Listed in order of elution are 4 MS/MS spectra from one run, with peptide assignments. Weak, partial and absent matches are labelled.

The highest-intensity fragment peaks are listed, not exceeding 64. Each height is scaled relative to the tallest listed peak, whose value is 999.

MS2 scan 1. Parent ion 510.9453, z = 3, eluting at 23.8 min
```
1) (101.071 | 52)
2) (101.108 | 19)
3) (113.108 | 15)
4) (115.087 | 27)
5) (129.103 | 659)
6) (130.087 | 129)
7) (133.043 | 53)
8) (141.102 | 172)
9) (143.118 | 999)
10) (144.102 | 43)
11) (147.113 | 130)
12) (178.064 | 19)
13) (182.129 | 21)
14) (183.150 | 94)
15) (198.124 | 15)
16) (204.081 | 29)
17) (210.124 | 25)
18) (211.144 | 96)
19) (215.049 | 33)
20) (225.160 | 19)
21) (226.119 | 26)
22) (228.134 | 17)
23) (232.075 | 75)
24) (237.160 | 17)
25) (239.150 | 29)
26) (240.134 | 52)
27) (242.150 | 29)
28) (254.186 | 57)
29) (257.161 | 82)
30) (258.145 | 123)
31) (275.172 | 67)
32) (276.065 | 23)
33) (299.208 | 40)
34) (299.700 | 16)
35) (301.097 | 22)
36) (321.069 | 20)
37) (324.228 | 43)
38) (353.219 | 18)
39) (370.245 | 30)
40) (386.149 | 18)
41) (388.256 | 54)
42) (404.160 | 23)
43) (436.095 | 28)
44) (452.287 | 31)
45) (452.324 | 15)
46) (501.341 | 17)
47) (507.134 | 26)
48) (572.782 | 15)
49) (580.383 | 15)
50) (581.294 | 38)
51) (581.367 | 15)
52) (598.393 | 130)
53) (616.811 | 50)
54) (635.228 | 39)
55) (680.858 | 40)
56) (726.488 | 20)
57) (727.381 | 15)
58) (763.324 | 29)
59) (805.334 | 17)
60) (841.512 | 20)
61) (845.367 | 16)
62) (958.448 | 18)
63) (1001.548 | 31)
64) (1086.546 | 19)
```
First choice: [+57.0215]-LKAC[+57.0215]C[+57.0215]DKPLLQK [90%]
Annotation: y1 at 147.113 | y2 at 275.172 | y3 at 388.256 | y4 at 501.341 | y5 at 598.393 | y5^2+ at 299.700 | y6 at 726.488 | y7 at 841.512 | y8 at 1001.548 | y9^2+ at 581.294 | y10^2+ at 616.811 | y11^2+ at 680.858 | b2 at 299.208 | b3 at 370.245 | b6 at 805.334 | y1-H2O at 129.103 | y1-NH3 at 130.087 | y2-H2O at 257.161 | y2-NH3 at 258.145 | y5-NH3 at 581.367 | y9-NH3^2+ at 572.782 | b2-H2O^2+ at 141.102 | b3-NH3 at 353.219 | a1 at 143.118 | internal-PL-CO at 183.150 | internal-AC[+57.0215]-CO at 204.081 | internal-PL at 211.144 | internal-AC[+57.0215] at 232.075 | internal-LQ at 242.150 | internal-C[+57.0215]D at 276.065 | internal-C[+57.0215]C[+57.0215] at 321.069 | internal-PLL at 324.228 | internal-C[+57.0215]DK at 404.160 | internal-C[+57.0215]C[+57.0215]D at 436.095 | internal-PLLQ at 452.287 | internal-KPLL at 452.324 | internal-AC[+57.0215]C[+57.0215]D at 507.134 | imm(Q) at 101.071 | imm(K) at 101.108 | imm(C(cam)) at 133.043

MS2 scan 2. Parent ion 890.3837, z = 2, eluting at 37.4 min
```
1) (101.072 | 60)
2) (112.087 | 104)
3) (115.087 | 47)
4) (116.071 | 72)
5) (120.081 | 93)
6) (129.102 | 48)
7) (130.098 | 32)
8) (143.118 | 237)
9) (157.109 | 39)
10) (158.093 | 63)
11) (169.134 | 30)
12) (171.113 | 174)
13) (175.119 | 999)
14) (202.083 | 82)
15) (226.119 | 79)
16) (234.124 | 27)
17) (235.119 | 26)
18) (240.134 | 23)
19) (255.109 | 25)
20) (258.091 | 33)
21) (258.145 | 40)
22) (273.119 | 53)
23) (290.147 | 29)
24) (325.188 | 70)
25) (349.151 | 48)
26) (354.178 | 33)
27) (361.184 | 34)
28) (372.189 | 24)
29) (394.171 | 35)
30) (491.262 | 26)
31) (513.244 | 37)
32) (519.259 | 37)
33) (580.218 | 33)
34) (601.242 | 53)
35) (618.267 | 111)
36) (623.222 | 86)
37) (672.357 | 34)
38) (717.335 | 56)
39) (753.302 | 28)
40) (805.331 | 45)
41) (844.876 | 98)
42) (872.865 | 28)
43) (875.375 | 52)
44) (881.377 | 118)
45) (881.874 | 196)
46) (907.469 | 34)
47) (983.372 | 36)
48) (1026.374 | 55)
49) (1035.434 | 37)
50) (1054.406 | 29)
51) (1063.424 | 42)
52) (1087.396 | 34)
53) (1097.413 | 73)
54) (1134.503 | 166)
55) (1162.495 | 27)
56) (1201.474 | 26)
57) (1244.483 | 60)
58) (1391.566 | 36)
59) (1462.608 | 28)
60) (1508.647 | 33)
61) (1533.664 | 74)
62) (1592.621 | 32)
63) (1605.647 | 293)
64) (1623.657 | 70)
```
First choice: no confident match

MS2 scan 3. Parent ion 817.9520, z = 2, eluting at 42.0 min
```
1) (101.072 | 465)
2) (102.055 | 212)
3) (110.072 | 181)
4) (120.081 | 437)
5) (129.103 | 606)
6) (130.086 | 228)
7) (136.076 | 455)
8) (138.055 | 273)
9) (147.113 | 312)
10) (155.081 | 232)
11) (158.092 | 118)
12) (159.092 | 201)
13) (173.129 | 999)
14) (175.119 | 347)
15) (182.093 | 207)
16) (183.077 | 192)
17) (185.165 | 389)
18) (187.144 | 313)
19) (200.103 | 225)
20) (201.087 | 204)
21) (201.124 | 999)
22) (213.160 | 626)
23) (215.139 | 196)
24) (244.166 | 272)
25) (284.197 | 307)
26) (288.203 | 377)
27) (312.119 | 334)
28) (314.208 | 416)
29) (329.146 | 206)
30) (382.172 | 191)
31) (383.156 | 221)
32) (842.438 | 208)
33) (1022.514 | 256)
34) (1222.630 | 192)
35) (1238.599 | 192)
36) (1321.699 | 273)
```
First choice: TVIVSIETPDGIQIK and a sodium ion in place of a proton (+21.982 Da), position not fixed by the fragments [40%]; alternatively something else [60%]
Annotation: y1 at 147.113 | y9 at 1022.514 | y11 at 1222.630 | y12 at 1321.699 | b2 at 201.124 | b3 at 314.208 | y1-H2O at 129.103 | y1-NH3 at 130.086 | a2 at 173.129 | imm(Q) at 101.072

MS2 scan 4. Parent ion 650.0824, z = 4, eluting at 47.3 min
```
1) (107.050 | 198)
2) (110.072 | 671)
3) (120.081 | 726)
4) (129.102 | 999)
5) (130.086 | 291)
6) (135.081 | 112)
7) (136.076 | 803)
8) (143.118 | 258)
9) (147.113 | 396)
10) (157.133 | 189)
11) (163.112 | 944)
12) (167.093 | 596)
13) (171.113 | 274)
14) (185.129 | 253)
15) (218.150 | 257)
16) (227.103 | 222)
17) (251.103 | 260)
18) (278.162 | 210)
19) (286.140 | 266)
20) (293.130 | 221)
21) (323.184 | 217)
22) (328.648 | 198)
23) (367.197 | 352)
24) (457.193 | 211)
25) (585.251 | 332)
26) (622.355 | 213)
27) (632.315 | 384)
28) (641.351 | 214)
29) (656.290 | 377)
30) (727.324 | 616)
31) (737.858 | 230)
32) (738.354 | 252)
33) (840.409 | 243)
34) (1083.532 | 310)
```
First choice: PETEQAALLAVDYINSHIHQGYK [99%]
Annotation: y1 at 147.113 | y3 at 367.197 | y5 at 632.315 | y9 at 1083.532 | y12^2+ at 737.858 | b2 at 227.103 | b4 at 457.193 | b5 at 585.251 | b6 at 656.290 | b7 at 727.324 | b8 at 840.409 | y1-H2O at 129.102 | y1-NH3 at 130.086 | internal-AV-CO at 143.118 | internal-AL-CO at 157.133 | internal-AV at 171.113 | internal-AL at 185.129 | internal-AVD at 286.140 | imm(H) at 110.072 | imm(Y) at 136.076 | y12^2+ isotope at 738.354

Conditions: Sample from Equus caballus. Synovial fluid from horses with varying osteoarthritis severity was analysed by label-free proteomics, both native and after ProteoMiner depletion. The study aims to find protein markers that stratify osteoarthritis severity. Sample conditions: material: synovial fluid; extract: native (no depletion). Proteins were proteolysed with trypsin. Spectrometer: Q Exactive.